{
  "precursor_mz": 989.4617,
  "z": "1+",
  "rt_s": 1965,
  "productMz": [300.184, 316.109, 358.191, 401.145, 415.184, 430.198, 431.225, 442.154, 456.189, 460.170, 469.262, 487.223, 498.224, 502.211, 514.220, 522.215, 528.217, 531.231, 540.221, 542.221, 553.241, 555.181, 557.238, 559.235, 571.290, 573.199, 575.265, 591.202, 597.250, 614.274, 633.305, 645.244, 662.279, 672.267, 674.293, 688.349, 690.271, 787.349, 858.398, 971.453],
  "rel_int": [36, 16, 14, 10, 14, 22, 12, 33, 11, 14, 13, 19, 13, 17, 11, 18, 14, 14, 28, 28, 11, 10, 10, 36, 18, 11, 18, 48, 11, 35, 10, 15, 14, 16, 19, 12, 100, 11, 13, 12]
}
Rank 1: AEDVSGMPAL
Confidence: 0.99
Modifications: none | Chemical formula: C41H68N10O16S | Precursor mass error: +0.9 ppm | Bond coverage: 7 of 9 | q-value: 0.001 | Observed mass: 988.454 Da | Residues the ladder does not order: A1-D3
Interpreted peaks: 300.184 [y3]; 431.225 [y4]; 575.265 [y6]; 316.109 [b3]; 415.184 [b4]; 502.211 [b5]; 559.235 [b6]; 690.271 [b7]; 787.349 [b8]; 858.398 [b9]; 672.267 [b7-H2O]; 531.231 [a6]; 662.279 [a7]; 971.453 [precursor-H2O]

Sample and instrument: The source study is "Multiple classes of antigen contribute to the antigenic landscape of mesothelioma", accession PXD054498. Species sampled: Homo sapiens. Recorded for this sample: material: pleural effusion cells; clinical group: epithelioid malignant pleural mesothelioma; extract: HLA class I peptides (W6/32 immunoprecipitation). These are peptides measured without any protease digest. Which instrument? Bruker Daltonics timsTOF series.